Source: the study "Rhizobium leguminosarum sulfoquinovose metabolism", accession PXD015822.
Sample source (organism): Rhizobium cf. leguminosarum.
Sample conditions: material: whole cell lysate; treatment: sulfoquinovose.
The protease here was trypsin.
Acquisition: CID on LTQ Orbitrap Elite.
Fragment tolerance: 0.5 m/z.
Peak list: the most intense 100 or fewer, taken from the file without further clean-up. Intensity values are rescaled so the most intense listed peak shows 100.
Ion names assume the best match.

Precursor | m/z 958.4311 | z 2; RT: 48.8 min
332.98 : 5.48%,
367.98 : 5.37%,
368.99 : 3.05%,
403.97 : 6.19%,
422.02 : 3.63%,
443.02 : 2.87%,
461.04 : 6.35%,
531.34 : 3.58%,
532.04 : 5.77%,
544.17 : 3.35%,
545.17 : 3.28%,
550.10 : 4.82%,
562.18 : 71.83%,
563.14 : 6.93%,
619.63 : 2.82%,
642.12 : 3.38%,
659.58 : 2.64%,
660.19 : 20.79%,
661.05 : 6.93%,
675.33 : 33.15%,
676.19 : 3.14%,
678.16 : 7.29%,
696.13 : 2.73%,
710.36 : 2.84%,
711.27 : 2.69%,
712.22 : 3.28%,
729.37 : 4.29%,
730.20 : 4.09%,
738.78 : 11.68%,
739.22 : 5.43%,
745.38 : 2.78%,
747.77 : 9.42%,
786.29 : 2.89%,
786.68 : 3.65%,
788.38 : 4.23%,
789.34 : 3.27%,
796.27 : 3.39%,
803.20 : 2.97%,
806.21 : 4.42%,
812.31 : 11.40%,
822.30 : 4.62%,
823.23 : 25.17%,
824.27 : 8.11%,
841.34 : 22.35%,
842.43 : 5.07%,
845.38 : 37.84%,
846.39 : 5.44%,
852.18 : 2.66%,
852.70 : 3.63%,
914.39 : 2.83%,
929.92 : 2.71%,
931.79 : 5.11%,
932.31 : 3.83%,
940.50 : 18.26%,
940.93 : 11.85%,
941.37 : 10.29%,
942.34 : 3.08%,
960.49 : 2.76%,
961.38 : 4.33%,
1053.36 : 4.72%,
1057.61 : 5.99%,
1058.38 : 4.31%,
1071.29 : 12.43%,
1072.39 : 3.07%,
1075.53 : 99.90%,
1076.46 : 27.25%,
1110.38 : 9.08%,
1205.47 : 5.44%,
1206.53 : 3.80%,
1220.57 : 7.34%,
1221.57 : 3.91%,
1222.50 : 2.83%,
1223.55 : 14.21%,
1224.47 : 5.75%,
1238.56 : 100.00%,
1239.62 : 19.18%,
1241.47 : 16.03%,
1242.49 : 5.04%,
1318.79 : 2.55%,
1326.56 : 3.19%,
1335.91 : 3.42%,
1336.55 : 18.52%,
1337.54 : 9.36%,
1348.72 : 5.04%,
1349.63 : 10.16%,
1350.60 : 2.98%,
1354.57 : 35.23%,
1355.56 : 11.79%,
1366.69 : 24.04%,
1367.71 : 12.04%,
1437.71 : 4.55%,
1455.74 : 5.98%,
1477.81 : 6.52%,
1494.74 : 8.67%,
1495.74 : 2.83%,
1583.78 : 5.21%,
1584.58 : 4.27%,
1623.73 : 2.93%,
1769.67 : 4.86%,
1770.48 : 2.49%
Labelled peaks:
  562.18 y5
  675.33 y6
  788.38 y7
  845.38 y8
  960.49 y9
  1075.53 y10
  1238.56 y11
  1366.69 y12
  1494.74 y13
  747.77 y13^2
  812.31 y14^2
  550.10 b4
  678.16 b5
  841.34 b6
  1071.29 b8
  1241.47 b10
  1354.57 b11
  1455.74 b12
  1583.78 b13
  544.17 y5-H2O
  1220.57 y11-H2O
  1349.63 y12-NH3
  738.78 y13-H2O^2
  660.19 b5-H2O
  823.23 b6-H2O
  1053.36 b8-H2O
  1110.38 b9-H2O
  1223.55 b10-H2O
  1336.55 b11-H2O
  1326.56 a11
  563.14 y5 iso1
  661.05 b5-H2O iso1
  676.19 y6 iso1
  842.43 b6 iso1
  846.39 y8 iso1
  1072.39 b8 iso1
  1076.46 y10 iso1
  1239.62 y11 iso1
  1242.49 b10 iso1
  1350.60 y12-NH3 iso1
  1355.56 b11 iso1
  1367.71 y12 iso1
  1495.74 y13 iso1
  1584.58 b13 iso1
Likeliest peptide: EYEQQYN[+0.9840]DGLITQGEK
Reliability: 0.95
Formula: C82H122N20O33
Error: -0.3 ppm
Bonds covered: 12 of 15